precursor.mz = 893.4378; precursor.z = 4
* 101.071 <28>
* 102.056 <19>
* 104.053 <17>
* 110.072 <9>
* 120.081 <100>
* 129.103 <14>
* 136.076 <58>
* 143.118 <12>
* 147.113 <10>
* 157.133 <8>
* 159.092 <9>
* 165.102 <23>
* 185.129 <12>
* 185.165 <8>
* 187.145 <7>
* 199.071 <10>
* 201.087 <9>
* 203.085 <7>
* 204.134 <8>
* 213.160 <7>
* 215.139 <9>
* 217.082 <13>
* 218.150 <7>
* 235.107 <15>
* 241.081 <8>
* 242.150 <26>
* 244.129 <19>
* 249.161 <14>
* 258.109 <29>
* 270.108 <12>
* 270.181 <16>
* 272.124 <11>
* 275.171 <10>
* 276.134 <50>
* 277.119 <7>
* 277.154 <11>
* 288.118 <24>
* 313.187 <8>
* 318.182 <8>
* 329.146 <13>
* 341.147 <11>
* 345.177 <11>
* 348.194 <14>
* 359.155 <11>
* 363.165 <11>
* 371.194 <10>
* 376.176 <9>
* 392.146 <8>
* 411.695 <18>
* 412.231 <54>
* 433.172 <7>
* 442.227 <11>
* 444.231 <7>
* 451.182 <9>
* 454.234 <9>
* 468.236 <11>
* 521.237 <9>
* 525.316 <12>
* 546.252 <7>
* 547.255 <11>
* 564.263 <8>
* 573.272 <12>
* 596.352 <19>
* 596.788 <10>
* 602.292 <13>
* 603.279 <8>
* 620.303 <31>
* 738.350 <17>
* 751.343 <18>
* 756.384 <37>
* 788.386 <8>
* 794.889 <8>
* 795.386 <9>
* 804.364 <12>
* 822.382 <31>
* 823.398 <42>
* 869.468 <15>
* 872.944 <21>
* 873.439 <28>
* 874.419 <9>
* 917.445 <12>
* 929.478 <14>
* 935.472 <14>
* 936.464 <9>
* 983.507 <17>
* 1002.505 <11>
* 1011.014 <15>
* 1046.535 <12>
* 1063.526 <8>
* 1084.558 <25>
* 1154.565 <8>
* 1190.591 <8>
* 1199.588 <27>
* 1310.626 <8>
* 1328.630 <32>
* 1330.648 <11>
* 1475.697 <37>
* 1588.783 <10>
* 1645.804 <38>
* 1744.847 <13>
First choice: FQSSAVMALQEASEAYLVGLFEDTNLC[Carbamidomethyl]AIH[Carbamidomethyl]AK (medium)
Peaks accounted for:
imm Q 101.07
imm E 102.06
imm M 104.05
imm H 110.07
imm F 120.08
y_1-H2O 129.10
imm Y 136.08
y_1 147.11
AL-CO internal 157.13
AL internal 185.13
LV-CO internal 185.17
SE-H2O internal 199.07
EA internal 201.09
MA internal 203.09
LV internal 213.16
SE internal 217.08
y_2 218.15
AY internal 235.11
LQ internal 242.15
YL-CO internal 249.16
QE internal 258.11
EAS-H2O internal 270.11
LVG internal 270.18
b_2 276.13
FE internal 277.12
YL internal 277.15
EAS internal 288.12
ALQ internal 313.19
GLF internal 318.18
QEA internal 329.15
SSAV internal 345.18
AYL internal 348.19
ASEA internal 359.16
b_3 363.17
LQE internal 371.19
FED internal 392.15
y_3 412.23
b_4-NH3 433.17
ALQE internal 442.23
MALQ internal 444.23
SEAY internal 451.18
b_5 521.24
y_4 525.32
y_5 596.35
b_6-H2O 602.29
b_6-NH3 603.28
b_6 620.30
y_12(2+) 738.35
b_7 751.34
y_6 756.38
y_13(2+) 794.89
y_13(2+) M+1 795.39
b_8-H2O 804.36
b_8 822.38
y_14(2+) 823.40
y_7 869.47
y_15(2+) 872.94
y_15(2+) M+1 873.44
b_9-H2O 917.45
y_16(2+) 929.48
b_9 935.47
y_8 983.51
y_17-NH3(2+) 1002.51
y_17(2+) 1011.01
y_18(2+) 1046.54
b_10 1063.53
y_9 1084.56
y_20(2+) 1154.57
y_10 1199.59
y_11-H2O 1310.63
y_11 1328.63
y_12 1475.70
y_13 1588.78
y_14 1645.80

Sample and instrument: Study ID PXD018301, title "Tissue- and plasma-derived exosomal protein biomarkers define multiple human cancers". The study's record names Homo sapiens and Mus musculus. The study profiles the proteome of exosomes and exomeres from cancer cell lines, tissue explants, plasma and other bodily fluids to find pan-exosome markers and cancer-specific exosomal protein biomarkers. Sample conditions: strain: 4T1 (breast cancer cell line); material: exosomes from cell culture supernatant; extract: sequential ultracentrifugation, tryptic digest. The peptides result from digestion with trypsin. The spectra were recorded with HCD fragmentation.